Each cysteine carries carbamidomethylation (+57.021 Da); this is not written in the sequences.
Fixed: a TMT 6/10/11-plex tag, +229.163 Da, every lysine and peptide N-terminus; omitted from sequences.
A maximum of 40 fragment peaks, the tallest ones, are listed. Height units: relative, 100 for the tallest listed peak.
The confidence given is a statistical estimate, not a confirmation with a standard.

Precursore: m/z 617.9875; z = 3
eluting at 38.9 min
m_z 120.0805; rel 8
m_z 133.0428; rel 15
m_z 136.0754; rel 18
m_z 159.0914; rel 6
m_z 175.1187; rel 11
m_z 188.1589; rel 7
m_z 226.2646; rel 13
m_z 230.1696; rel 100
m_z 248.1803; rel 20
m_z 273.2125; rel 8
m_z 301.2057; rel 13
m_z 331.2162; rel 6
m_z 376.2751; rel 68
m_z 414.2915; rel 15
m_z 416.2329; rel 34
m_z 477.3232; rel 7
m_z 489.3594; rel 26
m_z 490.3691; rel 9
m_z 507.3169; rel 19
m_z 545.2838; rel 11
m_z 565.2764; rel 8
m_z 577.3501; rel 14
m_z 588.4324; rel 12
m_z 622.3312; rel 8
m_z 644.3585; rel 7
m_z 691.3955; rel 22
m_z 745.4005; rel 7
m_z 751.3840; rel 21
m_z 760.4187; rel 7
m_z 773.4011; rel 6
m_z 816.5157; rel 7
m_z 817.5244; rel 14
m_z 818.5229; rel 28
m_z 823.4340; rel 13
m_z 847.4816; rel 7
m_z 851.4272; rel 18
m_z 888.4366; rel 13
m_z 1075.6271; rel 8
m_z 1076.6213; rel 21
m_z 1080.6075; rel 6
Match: ALYNCIHEDMK
Certainty: 0.99
Modified residues: only the fixed ones
Monoisotopic mass: 1850.9425 Da
Bond coverage: 10 of 10
Observed mass: 1850.941 Da
What each peak is: immonium C(cam) at 133.04; immonium Y at 136.08; tag ion at 230.17; a1 at 273.21; b1 at 301.21; y1 at 376.28; b2 at 414.29; y2 at 507.32; b3 at 577.35; y3 at 622.33; b4 at 691.40; y4 at 751.38; a5 at 823.43; b5 at 851.43; y5 at 888.44

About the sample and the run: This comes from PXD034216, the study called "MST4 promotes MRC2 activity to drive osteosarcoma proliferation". Organism: Homo sapiens. Proteolysis was carried out with trypsin. Tandem mass spectra were obtained on Orbitrap Fusion by means of HCD fragmentation.